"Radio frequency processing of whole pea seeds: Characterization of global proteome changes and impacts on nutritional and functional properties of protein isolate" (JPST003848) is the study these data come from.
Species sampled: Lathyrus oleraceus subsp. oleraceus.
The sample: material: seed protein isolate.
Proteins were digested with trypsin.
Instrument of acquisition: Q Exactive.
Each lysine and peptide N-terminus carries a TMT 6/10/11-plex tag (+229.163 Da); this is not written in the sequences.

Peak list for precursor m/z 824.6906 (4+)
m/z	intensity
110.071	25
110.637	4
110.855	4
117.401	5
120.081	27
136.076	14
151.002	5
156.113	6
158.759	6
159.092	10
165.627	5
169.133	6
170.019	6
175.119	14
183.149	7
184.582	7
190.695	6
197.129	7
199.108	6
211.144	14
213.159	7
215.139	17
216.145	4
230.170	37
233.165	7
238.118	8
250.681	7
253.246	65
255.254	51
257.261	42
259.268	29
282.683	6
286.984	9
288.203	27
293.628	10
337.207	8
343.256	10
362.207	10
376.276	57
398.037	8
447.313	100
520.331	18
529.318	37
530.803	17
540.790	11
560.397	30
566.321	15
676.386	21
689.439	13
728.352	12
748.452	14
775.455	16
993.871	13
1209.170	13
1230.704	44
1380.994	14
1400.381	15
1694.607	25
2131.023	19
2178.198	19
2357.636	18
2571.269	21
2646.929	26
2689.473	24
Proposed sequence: LADFVNTPLYVVHVM(ox)SIDAM(ox)EEIAK (very likely)
Elemental formula: C143[13C]8H241N31[15N]2O44S2 | Calculated mass: 3294.7286 Da | Mass error: +1.4 ppm | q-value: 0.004 | Measured neutral mass: 3294.733 Da | Order taken from the database: A2-D3, N6-E21
Peak annotations:
y1	376.276
y2	447.313
y3	560.397
y4	689.439
b1	343.256
b3	529.318
b4	676.386
b5	775.455
internal YVV	362.207
Imm-H	110.071
Imm-F	120.081
Imm-Y	136.076
cleaved tag	230.170